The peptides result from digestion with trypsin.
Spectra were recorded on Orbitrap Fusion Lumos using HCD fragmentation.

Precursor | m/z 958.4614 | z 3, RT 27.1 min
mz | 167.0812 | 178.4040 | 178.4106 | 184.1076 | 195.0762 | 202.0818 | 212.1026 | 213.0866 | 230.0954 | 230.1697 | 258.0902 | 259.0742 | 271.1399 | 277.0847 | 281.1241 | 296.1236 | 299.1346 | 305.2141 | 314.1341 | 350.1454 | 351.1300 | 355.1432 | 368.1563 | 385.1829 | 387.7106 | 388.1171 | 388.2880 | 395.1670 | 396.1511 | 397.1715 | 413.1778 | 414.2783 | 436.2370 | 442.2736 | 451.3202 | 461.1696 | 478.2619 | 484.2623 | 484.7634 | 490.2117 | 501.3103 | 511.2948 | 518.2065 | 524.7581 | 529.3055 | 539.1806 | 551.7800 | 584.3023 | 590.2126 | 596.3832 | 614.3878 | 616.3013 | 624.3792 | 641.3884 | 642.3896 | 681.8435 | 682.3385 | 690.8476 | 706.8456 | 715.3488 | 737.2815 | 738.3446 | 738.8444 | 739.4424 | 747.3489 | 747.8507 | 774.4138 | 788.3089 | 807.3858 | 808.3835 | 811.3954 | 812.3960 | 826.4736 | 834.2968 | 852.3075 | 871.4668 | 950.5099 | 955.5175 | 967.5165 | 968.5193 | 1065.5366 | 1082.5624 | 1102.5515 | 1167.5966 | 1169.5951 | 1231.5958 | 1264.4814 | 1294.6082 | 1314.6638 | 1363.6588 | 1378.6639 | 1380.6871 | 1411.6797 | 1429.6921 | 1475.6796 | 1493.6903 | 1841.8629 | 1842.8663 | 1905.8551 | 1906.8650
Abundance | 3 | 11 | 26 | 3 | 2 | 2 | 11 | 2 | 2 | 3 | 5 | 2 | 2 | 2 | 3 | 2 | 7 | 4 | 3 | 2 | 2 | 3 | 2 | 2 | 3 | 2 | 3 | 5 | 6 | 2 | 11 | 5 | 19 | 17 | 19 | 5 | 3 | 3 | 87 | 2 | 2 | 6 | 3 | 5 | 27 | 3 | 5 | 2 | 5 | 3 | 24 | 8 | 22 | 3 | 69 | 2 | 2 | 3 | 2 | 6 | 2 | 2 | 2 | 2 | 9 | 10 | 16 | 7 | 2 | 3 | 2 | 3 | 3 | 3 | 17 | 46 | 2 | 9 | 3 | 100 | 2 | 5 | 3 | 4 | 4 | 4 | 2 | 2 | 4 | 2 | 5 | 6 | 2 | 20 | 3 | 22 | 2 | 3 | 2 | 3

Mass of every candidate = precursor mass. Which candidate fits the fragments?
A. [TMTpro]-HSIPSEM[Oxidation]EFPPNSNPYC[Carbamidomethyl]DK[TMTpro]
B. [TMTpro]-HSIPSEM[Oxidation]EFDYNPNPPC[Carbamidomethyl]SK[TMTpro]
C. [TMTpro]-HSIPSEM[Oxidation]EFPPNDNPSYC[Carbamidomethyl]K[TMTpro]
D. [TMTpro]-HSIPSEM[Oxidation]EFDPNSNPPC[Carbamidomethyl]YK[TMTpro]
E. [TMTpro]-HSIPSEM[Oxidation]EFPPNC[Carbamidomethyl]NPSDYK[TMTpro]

D - [TMTpro]-HSIPSEM[Oxidation]EFDPNSNPPC[Carbamidomethyl]YK[TMTpro].

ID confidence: very strong
Fragment ions:
451.32 → y1
614.39 → y2
774.41 → y3
387.71 → y3++
871.47 → y4
436.24 → y4++
968.52 → y5
484.76 → y5++
1082.56 → y6
1169.60 → y7
1380.69 → y9
690.85 → y9++
442.27 → b1
529.31 → b2
642.39 → b3
739.44 → b4
826.47 → b5
955.52 → b6
478.26 → b6++
1102.55 → b7
551.78 → b7++
1231.60 → b8
616.30 → b8++
1378.66 → b9
1493.69 → b10
747.35 → b10++
1905.86 → b14
1065.54 → y6-NH3
1363.66 → y9-NH3
681.84 → y9-H2O++
682.34 → y9-NH3++
511.29 → b2-H2O
624.38 → b3-H2O
1167.60 → b8-CH4SO
1314.66 → b9-CH4SO
1429.69 → b10-CH4SO
1475.68 → b10-H2O
738.34 → b10-H2O++
1841.86 → b14-CH4SO
414.28 → a1
501.31 → a2
184.11 → internal-PN-CO
202.08 → internal-NS
212.10 → internal-PN
213.09 → internal-DP
230.10 → internal-PC[Carbamidomethyl]-CO
258.09 → internal-PC[Carbamidomethyl]
259.07 → internal-EM[Oxidation]-H2O
277.08 → internal-EM[Oxidation]
281.12 → internal-PNS-H2O
296.12 → internal-PSE-H2O
299.13 → internal-PNS
314.13 → internal-PSE
355.14 → internal-PPC[Carbamidomethyl]
413.18 → internal-PNSN
461.17 → internal-PSEM[Oxidation]
518.21 → internal-PPC[Carbamidomethyl]Y
539.18 → internal-M[Oxidation]EFD
590.21 → internal-PSEM[Oxidation]E
737.28 → internal-PSEM[Oxidation]EF
305.21 → cleaved tag
738.84 → b10-H2O++ isotope
747.85 → b10++ isotope
1842.87 → b14-CH4SO isotope
1906.87 → b14 isotope